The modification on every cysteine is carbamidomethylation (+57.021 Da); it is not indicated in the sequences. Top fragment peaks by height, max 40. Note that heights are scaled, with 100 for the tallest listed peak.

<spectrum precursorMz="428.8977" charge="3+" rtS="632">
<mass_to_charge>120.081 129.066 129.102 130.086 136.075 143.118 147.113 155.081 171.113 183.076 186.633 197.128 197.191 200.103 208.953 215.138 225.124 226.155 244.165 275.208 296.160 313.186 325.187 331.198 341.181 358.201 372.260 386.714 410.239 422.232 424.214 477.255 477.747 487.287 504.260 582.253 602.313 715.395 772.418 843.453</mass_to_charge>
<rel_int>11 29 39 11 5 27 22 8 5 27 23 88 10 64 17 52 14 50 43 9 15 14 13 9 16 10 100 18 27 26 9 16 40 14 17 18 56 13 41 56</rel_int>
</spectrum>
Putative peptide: EIAQAGIDDPKK 70% / ELAQAGLDDPKK 30%
Observed mass: 1283.671 Da
Ions assigned, taking the likeliest candidate:
  147.113 y1
  275.208 y2
  372.260 y3
  186.633 y3^2
  487.287 y4
  602.313 y5
  715.395 y6
  358.201 y6^2
  772.418 y7
  386.714 y7^2
  843.453 y8
  422.232 y8^2
  129.102 y1-18
  130.086 y1-17
  477.255 y9-18^2
  477.747 y9-17^2
  225.124 b2-18
  296.160 b3-18
  424.214 b4-18
  215.138 a2
  129.066 AG internal
  143.118 GI-28 internal
  171.113 GI internal
  200.103 AQ internal
  226.155 PK internal
  313.186 IAQ internal
  341.181 DPK internal

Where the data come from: The proteins had been digested by trypsin. The fragments were produced by HCD.